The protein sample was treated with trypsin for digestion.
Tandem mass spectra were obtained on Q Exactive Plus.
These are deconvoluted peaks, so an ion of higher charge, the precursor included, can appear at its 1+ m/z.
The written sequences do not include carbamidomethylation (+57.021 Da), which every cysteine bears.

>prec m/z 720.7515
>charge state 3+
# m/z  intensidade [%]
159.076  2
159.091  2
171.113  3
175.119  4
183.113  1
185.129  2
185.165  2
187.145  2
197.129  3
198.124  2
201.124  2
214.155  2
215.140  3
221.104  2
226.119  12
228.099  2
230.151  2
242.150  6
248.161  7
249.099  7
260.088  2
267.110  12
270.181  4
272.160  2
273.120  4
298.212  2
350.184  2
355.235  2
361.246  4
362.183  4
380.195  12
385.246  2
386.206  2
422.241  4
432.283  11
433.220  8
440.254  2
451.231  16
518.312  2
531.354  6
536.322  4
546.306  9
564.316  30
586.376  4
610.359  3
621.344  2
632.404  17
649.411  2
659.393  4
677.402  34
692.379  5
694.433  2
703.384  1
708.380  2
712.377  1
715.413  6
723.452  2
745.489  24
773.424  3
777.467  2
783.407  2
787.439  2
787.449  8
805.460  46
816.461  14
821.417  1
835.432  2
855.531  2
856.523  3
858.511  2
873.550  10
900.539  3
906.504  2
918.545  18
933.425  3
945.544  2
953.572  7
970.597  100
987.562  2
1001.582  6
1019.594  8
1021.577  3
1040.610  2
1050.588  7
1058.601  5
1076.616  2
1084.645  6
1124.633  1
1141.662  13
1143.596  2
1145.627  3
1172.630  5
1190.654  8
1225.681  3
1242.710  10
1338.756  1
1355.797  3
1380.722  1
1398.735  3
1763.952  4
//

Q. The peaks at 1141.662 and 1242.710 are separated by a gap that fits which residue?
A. gap=101.048; residue=threonine (T); residue mass=101.048

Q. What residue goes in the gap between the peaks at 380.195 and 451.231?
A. The peaks are 71.036 apart, matching alanine (A) with residue mass 71.037.

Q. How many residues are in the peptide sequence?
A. 20 residues in total.

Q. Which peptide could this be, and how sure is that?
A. EHLAILQLTGNPQLTVALTK [99%]

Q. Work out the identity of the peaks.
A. 159.08 [internal TG], 171.11 [internal VA], 183.11 [internal TV-H2O], 185.13 [internal LA], 187.15 [internal LT-CO], 197.13 [internal LT-H2O], 201.12 [internal TV], 214.16 [internal LQ-CO], 215.14 [internal LT], 226.12 [b4 2+], 230.15 [y2-H2O], 242.15 [internal LQ], 248.16 [y2], 249.10 [b2-H2O], 267.11 [b2], 272.16 [internal LTG], 273.12 [internal TGN], 298.21 [internal LAI], 355.24 [internal ILQ], 361.25 [y3], 362.18 [b3-H2O], 380.20 [b3], 385.25 [internal LTVA], 386.21 [internal LTGN], 432.28 [y4], 433.22 [b4-H2O], 440.25 [internal PQLT], 451.23 [b4], 531.35 [y5], 536.32 [a5], 546.31 [b5-H2O], 564.32 [b5], 610.36 [internal PQLTVA], 632.40 [y6], 659.39 [b6-H2O], 677.40 [b6], 745.49 [y7], 777.47 [a7], 787.45 [b7-H2O], 805.46 [b7], 855.53 [y8-H2O], 856.52 [y8-NH3], 873.55 [y8], 900.54 [b8-H2O], 918.55 [b8], 953.57 [y9-NH3], 970.60 [y9], 1001.58 [b9-H2O], 1019.59 [b9], 1058.60 [b10-H2O], 1076.62 [b10], 1084.65 [y10], 1124.63 [y11-NH3], 1141.66 [y11], 1190.65 [b11], 1225.68 [y12-NH3], 1242.71 [y12], 1338.76 [y13-NH3], 1355.80 [y13], 1398.74 [b13-NH3]

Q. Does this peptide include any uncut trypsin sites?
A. None present.

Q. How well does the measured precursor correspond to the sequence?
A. Error in ppm: +0.6 (calculated m/z 720.7511).

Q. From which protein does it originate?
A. Selenocysteine-specific elongation factor (selB, A0A157GR36), residues 94 to 113 (other genes whose proteins hold it: 5).

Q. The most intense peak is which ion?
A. m/z 970.597 is labelled y9, which refers to the last 9 residues (PQLTVALTK), charge 1+.